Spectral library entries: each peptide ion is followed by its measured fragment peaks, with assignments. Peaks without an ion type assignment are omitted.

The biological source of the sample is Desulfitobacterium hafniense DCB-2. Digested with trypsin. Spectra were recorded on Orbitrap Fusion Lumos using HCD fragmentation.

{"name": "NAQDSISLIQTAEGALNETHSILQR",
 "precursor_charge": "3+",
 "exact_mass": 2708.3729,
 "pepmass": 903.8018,
 "peakList": [[101.071,0.402,"immonium Q"],[110.072,0.153,"immonium H"],[158.093,0.523,"a2"],[173.129,0.414,"SI-CO internal"],[175.120,0.306,"y1"],[183.113,0.140,"SI-H2O internal"],[186.088,0.368,"b2"],[200.104,0.164,"AQ internal"],[201.124,0.529,"SI internal"],[203.067,0.112,"DS internal"],[212.104,0.208,"QT-H2O internal"],[230.114,0.237,"QT internal"],[242.151,0.348,"IQ internal"],[244.094,0.308,"QD internal"],[258.110,0.248,"AEG internal"],[270.146,0.251,"SIS-H2O internal"],[286.152,0.116,"a3"],[288.157,0.138,"SIS internal"],[296.198,0.206,"ISL-H2O internal"],[297.121,0.214,"b3-NH3"],[303.179,0.176,"y2"],[313.115,0.389,"QDS-H2O internal"],[314.147,0.397,"b3"],[314.208,0.125,"ISL internal"],[315.131,0.123,"AQD internal"],[331.127,0.208,"QDS internal"],[412.148,0.126,"b4-NH3"],[416.263,0.398,"y3"],[498.196,0.132,"b5-H2O"],[516.207,0.131,"b5"],[529.348,0.189,"y4"],[616.380,0.593,"y5"],[753.439,0.700,"y6"],[854.488,0.700,"y7"],[983.529,0.359,"y8"],[1080.551,0.143,"y9-NH3"],[1097.573,0.842,"y9"],[1210.658,0.636,"y10"],[1281.693,0.289,"y11"],[1321.697,0.137,"y12-NH3"],[1338.715,1.000,"y12"],[1467.759,0.368,"y13"],[1538.795,0.464,"y14"],[1622.826,0.112,"y15-NH3"],[1639.843,0.272,"y15"],[1640.846,0.324,"y15 iso1"]]}
How sure: 0.99